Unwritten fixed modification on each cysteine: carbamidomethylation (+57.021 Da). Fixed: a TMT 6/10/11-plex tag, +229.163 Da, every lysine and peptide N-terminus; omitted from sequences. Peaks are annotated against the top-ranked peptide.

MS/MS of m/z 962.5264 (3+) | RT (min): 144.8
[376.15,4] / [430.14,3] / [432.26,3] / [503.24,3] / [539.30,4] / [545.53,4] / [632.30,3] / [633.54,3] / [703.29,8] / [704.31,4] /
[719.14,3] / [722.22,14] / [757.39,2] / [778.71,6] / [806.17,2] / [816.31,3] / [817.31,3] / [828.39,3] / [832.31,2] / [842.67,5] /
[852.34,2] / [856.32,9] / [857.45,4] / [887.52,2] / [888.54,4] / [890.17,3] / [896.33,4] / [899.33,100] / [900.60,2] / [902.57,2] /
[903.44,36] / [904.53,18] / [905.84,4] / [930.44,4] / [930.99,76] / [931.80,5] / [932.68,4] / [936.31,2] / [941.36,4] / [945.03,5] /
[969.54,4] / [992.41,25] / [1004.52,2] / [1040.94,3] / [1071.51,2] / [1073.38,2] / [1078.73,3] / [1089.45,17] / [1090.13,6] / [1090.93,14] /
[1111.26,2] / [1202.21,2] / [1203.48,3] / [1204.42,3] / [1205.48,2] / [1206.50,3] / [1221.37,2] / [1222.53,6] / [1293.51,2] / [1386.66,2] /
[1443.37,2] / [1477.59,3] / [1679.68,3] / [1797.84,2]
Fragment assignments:
y(1) +K	376.15
y(6)	903.44
y(7) +W	1089.45
b(6)	757.39
b(7) +V	856.32
b(8) +L	969.54
b(16)^2	992.41
a(7)	828.39
b(12)^2 or y(10)^2	722.22
b(15)^2 or y(13)-H2O^2	899.33
b(7) iso1	857.45
y(6) iso1	904.53
Match: TAGAQVVLTDQELQLWPSDLDK - 90%
PTMs: only the fixed ones
Chemical formula: C123[13C]8H211N29[15N]2O41
Theoretical neutral mass: 2884.5588 Da
Intensity explained: 49%
Protein match: 2',3'-cyclic-nucleotide 3'-phosphodiesterase (Cnp, P16330)
Measured neutral mass: 2884.557 Da

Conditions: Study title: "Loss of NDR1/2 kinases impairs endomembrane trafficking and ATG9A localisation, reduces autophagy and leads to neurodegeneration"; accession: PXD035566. In terms of species, the sample is from Mus musculus. Experimental condition: strain: C57BL/6J background; material: hippocampus; time: postnatal day 20; extract: total proteome (phospho-enrichment flow-through), high-pH reversed-phase fraction; tmt mix: 5 control and 5 Ndr1/2 double knockout hippocampi; fraction: high-pH fraction 4. The digestion used trypsin. For these measurements the instrument was Orbitrap Eclipse and fragmentation was done by CID. Low-resolution MS/MS; allow 0.5 m/z on fragment masses.